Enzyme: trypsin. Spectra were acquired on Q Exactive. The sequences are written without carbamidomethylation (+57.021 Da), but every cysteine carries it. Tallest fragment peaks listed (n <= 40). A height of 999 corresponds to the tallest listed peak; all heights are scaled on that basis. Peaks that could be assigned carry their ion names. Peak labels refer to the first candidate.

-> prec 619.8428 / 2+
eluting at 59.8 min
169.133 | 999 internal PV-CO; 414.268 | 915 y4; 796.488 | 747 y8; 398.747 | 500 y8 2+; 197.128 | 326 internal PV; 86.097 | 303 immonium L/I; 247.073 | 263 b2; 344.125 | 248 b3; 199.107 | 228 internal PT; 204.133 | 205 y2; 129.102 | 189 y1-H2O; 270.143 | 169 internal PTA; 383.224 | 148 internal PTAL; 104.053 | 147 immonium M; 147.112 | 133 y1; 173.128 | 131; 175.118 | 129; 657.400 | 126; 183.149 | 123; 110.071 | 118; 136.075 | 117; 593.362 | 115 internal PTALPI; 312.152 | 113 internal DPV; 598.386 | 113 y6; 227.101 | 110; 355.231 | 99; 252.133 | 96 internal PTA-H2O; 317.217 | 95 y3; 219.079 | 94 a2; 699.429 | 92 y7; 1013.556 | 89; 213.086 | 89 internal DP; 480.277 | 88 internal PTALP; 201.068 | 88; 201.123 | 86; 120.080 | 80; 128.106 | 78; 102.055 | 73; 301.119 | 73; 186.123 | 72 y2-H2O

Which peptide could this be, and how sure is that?
1. MDPVPTALPIGK: 0.99